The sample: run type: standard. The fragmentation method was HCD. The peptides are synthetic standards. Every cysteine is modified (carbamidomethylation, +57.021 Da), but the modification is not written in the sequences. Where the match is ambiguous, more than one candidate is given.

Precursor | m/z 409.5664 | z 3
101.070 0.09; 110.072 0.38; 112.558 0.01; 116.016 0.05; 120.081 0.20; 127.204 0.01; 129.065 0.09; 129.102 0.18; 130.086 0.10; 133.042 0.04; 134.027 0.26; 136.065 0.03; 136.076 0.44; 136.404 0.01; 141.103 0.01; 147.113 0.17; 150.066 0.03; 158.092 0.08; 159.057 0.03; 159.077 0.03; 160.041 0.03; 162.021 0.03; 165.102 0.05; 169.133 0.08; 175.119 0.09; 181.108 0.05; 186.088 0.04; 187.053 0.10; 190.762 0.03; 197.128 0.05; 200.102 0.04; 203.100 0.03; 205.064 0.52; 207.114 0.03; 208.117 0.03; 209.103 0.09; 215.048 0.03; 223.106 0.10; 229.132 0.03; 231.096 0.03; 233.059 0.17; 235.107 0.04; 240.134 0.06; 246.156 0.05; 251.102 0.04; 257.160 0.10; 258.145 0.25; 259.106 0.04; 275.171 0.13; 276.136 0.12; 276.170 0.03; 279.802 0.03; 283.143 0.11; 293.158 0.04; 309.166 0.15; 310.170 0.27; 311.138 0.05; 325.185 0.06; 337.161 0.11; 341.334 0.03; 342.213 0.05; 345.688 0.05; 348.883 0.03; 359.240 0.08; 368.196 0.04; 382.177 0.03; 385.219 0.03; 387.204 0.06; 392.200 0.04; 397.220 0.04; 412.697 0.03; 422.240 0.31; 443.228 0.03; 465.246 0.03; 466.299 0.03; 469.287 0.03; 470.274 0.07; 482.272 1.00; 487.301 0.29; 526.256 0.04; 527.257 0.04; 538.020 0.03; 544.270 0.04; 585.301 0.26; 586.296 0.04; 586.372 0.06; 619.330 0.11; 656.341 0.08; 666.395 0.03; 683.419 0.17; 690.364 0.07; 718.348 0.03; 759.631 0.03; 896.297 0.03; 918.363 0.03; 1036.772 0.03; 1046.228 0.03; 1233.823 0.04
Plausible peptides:
  NAASVTPVQLAR	90%
Mods: none | Observed mass: 1225.677 Da
Peak identities: 175.119 y1, 246.156 y2, 359.240 y3, 487.301 y4, 586.372 y5, 683.419 y6, 342.213 y6++, 186.088 b2, 443.228 b5, 544.270 b6, 469.287 y4-H2O, 470.274 y4-NH3, 666.395 y6-NH3, 526.256 b6-H2O, 158.092 a2, 229.132 a3, 101.070 immonium Q